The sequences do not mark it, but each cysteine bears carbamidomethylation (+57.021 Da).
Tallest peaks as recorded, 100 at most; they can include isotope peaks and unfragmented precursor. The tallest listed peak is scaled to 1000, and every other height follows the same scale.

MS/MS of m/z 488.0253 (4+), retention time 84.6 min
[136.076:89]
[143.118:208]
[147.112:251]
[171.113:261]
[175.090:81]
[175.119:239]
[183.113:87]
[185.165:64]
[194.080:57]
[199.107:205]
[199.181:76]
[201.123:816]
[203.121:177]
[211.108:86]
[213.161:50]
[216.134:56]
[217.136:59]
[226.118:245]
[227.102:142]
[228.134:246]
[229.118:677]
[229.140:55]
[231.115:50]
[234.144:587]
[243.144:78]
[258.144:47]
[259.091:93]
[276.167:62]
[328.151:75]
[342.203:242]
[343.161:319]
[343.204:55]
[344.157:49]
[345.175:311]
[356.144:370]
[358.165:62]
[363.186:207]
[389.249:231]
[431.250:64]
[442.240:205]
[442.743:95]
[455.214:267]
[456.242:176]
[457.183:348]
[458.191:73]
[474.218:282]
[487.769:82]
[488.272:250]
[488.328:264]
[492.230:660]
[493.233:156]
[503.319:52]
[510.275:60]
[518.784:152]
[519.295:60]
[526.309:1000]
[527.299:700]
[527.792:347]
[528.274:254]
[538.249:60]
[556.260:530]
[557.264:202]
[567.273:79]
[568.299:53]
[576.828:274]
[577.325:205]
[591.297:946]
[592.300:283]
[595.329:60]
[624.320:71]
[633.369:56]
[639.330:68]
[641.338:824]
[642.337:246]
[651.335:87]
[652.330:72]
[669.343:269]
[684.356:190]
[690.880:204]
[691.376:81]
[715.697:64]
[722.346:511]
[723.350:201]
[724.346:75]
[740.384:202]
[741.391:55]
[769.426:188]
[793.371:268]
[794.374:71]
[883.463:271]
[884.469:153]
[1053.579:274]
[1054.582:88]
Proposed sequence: VQDLLDLVGLNKDHLTR
Chance of being right: 99%
Chemical formula: C85H145N25O27
Monoisotopic mass: 1948.0742 Da
Matched intensity: 35%
Bond coverage: 14 of 16
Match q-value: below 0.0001
Protein match: Oligopeptide transport ATP-binding protein OppF (oppF, P72479)
Position in protein: 133-149
Taxon: Streptococcus mutans
Measured neutral mass: 1948.072 Da
Residues whose order the peaks leave open: V1-Q2, G9-L10
Annotation: y4 526.31, y5 641.34, y9 2+ 527.30, b3 343.16, y9 1053.58, y10 2+ 576.83, y7 883.46, y5 13C 642.34, b2 228.13, int(DLL) 342.20, y1 175.12, y3 389.25, y7 2+ 442.24, y10 2+ 13C 577.33, y12 2+ 690.88, b6 684.36, y6 769.43, b4 456.24, y7 13C 884.47, y9-NH3 2+ 518.78, y7 2+ 13C 442.74, y9 13C 1054.58, b2-NH3 211.11, y12 2+ 13C 691.38, y2 276.17, y11 2+ 633.37, int(DLL) 13C 343.20, b2 13C 229.14
Likely also present: TPEEVLAMVEESK, charge 3, m/z 487.91; its peaks: y1 147.11, b2 199.11, y2 234.14, b3 328.15, y3 363.19, y4 492.23, b5 556.26, y5 591.30, b6 669.34, b7 740.38, y7 793.37

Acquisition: Sampled organism(s): Streptococcus mutans serotype C. Conditions of this sample: material: cytoplasmic membrane; medium: Terleckyj defined medium; genotype: srtA deletion. The peptides come from proteins digested with trypsin. Run on Q Exactive HF.